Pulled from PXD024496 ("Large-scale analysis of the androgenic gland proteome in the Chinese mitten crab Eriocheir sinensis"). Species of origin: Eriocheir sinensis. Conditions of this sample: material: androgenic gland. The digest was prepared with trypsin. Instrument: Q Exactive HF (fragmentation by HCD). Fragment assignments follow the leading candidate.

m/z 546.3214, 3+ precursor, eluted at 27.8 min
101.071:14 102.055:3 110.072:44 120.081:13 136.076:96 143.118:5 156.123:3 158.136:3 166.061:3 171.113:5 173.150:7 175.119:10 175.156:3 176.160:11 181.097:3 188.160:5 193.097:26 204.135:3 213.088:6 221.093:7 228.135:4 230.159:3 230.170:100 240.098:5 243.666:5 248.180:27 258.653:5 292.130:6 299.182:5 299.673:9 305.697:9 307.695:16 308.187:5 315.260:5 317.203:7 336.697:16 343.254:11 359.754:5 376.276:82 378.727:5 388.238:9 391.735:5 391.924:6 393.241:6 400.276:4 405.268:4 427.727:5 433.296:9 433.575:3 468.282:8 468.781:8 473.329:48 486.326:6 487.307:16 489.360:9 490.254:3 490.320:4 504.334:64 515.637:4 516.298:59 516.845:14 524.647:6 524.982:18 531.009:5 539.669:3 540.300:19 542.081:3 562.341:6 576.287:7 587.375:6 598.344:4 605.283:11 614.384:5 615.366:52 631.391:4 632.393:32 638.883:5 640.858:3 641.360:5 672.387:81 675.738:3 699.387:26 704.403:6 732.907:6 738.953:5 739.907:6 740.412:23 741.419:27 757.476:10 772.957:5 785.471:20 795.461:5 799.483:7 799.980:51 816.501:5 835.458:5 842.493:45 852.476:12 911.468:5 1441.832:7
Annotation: 101.07 Q immonium; 136.08 Y immonium; 143.12 internal GL-CO; 171.11 internal GL; 193.10 internal GY-CO; 221.09 internal GY; 228.14 internal QV; 230.17 tag ion; 292.13 internal YQ; 308.19 y3-NH3^2; 317.20 b1; 376.28 y1; 388.24 b2; 486.33 y2-H2O; 487.31 y2-NH3; 504.33 y2; 516.30 b3; 587.38 a4; 598.34 b4-NH3; 614.38 y3-H2O; 615.37 b4; 632.39 y3; 672.39 b5; 757.48 a6; 785.47 b6; 795.46 y4; 835.46 y5-NH3; 842.49 b7; 852.48 y5
Top candidate: (+229.16)-SAQVGLGYQQK(+229.16) (0.99)
PTMs: a TMT 6/10/11-plex tag on the N-terminus and a TMT 6/10/11-plex tag on K11 | Elemental formula: C67[13C]8H123N17[15N]2O21 | Error: +4.5 ppm | Explained intensity: 55% | Backbone bonds with an ion: 10 of 10 | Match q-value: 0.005 | Source protein: Voltage-dependent anion-selective channel (D9IG67) | Protein positions: 239-249 | Neutral mass: 1635.942 Da | Order taken from the database: none